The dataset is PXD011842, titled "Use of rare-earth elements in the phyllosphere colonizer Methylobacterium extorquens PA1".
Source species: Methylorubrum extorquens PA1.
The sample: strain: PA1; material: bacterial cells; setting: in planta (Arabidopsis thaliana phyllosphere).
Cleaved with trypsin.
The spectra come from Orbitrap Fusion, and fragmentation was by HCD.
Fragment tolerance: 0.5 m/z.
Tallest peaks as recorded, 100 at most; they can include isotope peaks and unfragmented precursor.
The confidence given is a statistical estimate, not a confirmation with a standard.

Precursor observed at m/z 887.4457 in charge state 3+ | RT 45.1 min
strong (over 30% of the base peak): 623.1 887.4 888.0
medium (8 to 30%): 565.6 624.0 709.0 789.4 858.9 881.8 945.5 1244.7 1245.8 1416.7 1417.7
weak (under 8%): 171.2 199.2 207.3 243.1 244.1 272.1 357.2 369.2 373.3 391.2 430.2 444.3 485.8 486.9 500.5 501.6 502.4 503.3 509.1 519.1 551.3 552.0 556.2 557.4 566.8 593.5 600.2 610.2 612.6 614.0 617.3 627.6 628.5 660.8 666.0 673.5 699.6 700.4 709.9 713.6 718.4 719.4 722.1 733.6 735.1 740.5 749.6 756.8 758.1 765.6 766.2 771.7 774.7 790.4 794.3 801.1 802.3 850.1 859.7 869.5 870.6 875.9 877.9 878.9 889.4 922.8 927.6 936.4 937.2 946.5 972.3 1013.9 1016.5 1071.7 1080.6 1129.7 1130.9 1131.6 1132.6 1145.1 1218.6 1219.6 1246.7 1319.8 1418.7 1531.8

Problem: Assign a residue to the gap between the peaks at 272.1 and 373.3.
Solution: The spacing comes out at 101.2. That corresponds to threonine (T), residue mass 101.0.

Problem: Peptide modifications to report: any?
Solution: No.

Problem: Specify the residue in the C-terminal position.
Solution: It is arginine (R).

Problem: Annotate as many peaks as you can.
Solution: 272.1 (y2) | 373.3 (y3) | 391.2 (b3) | 509.1 (b9++) | 565.6 (b10++) | 617.3 (y5) | 623.1 (b11++) | 673.5 (b6) | 709.0 (y14++) | 718.4 (y6) | 719.4 (y6 isotope) | 722.1 (b13++) | 765.6 (b14++) | 789.4 (y7) | 790.4 (y7 isotope) | 858.9 (b16++) | 869.5 (b8-H2O) | 881.8 (precursor-H2O+++) | 945.5 (y9) | 946.5 (y9 isotope) | 1016.5 (b9) | 1129.7 (b10) | 1131.6 (y11) | 1132.6 (y11 isotope) | 1218.6 (y12) | 1219.6 (y12 isotope) | 1244.7 (b11) | 1245.8 (b11 isotope) | 1416.7 (y14) | 1417.7 (y14 isotope) | 1531.8 (y15)

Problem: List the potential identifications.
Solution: AYRKPGTLELDPTSGEGVATDETPR, high